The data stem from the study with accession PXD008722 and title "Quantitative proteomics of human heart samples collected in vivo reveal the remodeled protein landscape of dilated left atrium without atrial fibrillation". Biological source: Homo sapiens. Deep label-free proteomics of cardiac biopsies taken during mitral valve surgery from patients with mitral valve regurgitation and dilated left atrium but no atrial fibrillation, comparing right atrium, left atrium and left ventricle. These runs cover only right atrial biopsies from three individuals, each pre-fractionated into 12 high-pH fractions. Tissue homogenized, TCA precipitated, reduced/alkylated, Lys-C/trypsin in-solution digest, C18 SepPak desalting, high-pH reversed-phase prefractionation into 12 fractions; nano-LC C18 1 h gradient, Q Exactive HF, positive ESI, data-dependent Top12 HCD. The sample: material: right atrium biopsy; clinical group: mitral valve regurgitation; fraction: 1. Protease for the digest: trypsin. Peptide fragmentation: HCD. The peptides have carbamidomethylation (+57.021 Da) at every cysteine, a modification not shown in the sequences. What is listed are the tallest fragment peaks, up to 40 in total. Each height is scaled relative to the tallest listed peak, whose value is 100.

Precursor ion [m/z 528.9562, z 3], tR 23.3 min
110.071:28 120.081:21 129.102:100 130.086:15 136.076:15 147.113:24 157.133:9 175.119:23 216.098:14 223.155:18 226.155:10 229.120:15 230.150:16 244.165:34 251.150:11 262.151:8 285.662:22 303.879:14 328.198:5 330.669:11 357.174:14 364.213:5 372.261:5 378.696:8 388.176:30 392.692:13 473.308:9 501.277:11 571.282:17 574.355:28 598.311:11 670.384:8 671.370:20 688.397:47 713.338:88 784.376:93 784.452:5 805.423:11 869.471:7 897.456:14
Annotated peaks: 147.113 [y1 +K] | 244.165 [y2 +P] | 372.261 [y3 +K] | 473.308 [y4 +T] | 574.355 [y5 +T] | 688.397 [y6 +N] | 388.176 [b3 +ARC] | 598.311 [b5 +PL] | 713.338 [b6 +D] | 357.174 [b6++] | 784.376 [b7 +A] | 392.692 [b7++] | 897.456 [b8 +L] | 129.102 [y1-H2O] | 130.086 [y1-NH3] | 226.155 [y2-H2O] | 670.384 [y6-H2O] | 671.370 [y6-NH3] | 784.452 [y7-NH3] | 869.471 [a8] | 216.098 [NT internal] | 229.120 [LD internal] | 230.150 [TK internal]
Putative peptide: ARCPLDALNTTKPK
Match confidence: secure
Precursor mass error: +0.9 ppm; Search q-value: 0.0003; Precursor neutral mass: 1583.847 Da; Order not shown by the fragments: A1-C3, P4-L5